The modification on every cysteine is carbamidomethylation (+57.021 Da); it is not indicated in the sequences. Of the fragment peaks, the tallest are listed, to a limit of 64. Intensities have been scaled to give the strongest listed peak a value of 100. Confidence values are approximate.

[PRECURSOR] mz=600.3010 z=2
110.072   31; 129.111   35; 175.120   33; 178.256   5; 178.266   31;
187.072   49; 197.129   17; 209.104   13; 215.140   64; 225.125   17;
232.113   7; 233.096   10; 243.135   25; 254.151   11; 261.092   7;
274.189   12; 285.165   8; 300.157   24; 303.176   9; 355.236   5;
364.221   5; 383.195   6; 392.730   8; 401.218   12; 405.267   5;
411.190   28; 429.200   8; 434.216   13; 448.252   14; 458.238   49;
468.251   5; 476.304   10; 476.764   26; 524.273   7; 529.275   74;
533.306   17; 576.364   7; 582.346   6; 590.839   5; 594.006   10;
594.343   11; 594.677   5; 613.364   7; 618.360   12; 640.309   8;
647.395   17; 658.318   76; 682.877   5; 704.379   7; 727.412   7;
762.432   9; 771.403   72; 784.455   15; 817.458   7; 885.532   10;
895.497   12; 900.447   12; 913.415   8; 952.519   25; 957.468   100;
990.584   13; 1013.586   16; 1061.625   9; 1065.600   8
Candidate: ELGELEAGPER
Est. probability: 50%
Competing matches: ELGEIEAGPER (confidence 50%)
The I/L forms fit the peaks equally well.
Assigned peaks (first sequence):
* 175.120 = y1
* 187.072 = int(GE)
* 215.140 = a2
* 225.125 = b2-H2O
* 243.135 = b2
* 300.157 = b3
* 401.218 = y3
* 411.190 = b4-H2O
* 429.200 = b4
* 458.238 = y4
* 524.273 = b5-H2O
* 529.275 = y5
* 640.309 = y6-H2O
* 658.318 = y6
* 771.403 = y7
* 900.447 = y8
* 957.468 = y9

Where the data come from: Sample from Rhizobium etli CFN 42. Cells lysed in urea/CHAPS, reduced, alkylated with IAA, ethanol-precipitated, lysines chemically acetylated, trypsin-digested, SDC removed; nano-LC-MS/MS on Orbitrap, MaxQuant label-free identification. Recorded for this sample: strain: CFN42; material: bacteroids from root nodules; setting: symbiosis with Phaseolus vulgaris; time: 18 days post-inoculation. Protein cleavage by trypsin. Instrument used: LTQ. Fragmentation used: HCD.